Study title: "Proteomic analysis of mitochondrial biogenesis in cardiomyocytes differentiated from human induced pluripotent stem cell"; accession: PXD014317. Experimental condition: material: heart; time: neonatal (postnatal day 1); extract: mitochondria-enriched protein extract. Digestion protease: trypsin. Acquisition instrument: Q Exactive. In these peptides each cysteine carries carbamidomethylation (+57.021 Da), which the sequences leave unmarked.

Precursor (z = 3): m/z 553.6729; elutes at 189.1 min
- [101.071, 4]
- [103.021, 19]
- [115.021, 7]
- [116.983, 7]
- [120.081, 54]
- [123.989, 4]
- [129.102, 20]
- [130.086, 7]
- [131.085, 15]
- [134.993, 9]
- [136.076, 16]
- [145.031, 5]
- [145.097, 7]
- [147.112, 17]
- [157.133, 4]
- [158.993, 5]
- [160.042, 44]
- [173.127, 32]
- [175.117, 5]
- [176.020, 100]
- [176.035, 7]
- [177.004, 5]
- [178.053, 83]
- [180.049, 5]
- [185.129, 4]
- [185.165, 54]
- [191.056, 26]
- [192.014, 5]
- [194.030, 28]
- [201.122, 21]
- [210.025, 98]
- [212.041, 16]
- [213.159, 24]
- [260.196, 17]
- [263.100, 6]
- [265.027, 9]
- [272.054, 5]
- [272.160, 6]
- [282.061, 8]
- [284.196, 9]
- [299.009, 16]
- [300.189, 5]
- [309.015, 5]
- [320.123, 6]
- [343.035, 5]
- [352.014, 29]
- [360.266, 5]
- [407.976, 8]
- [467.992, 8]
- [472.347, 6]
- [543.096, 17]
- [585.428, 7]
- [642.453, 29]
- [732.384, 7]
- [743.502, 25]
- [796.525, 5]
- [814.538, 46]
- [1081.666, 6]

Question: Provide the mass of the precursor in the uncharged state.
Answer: 1657.997 Da, the result of (m/z minus 1.00728) times 3.

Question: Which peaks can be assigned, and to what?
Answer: 147.112 is y1, 260.196 is y2, 472.347 is y4, 585.428 is y5, 642.453 is y6, 743.502 is y7, 814.538 is y8, 213.159 is b2, 300.189 is b3, 732.384 is b7, 129.102 is y1-18, 130.086 is y1-17, 796.525 is y8-18, 1081.666 is y11-18, 185.165 is a2, 272.160 is internal TGL, 284.196 is internal GLL, 320.123 is internal FDG, 120.081 is imm. F

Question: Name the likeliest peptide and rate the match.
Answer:
1. VLSLFDGIATGLLVLK: 0.99

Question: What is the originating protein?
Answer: DNA (cytosine-5)-methyltransferase 3A (DNMT3A, Q9Y6K1, Homo sapiens), residues 636 to 651 (other genes whose proteins hold it: 1).

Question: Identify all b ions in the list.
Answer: b2, b3 and b7.

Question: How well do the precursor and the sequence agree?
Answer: The theoretical value, m/z 553.6746, yields a relative error of -3.0 ppm.